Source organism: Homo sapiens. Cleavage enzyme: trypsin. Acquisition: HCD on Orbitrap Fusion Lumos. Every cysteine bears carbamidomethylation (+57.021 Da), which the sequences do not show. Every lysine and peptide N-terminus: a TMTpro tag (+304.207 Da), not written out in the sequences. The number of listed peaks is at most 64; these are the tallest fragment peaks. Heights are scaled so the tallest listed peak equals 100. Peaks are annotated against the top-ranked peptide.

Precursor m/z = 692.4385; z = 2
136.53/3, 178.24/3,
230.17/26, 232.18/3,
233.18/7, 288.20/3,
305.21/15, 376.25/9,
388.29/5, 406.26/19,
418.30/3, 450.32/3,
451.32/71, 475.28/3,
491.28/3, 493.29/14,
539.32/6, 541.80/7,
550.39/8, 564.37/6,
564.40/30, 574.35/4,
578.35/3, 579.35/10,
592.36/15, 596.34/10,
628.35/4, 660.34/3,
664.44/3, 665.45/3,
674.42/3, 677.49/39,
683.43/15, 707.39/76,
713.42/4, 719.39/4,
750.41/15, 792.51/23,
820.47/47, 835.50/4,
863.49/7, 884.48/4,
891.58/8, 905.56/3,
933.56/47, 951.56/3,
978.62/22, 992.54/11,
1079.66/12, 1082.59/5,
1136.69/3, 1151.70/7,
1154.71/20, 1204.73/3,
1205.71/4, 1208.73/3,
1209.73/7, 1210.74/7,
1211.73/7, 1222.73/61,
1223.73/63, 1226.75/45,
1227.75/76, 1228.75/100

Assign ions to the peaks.
305.21: whole tag, 406.26: b1, 451.32: y1, 475.28: b2-H2O, 493.29: b2, 564.37: a3, 564.40: y2, 574.35: b3-H2O, 592.36: b3, 677.49: y3, 683.43: precursor-H2O(2+), 707.39: b4, 792.51: y4, 820.47: b5, 891.58: y5, 905.56: a6, 933.56: b6, 978.62: y6

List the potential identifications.
1. TSVDILK 0.90
2. TSVDIIK 0.05
Leucine and isoleucine cannot be told apart here.

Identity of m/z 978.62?
Ion y6 is the peak at m/z 978.62: the last 6 residues (SVDILK), charge 1+.

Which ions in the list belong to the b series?
b1, b2, b3, b4, b5 and b6.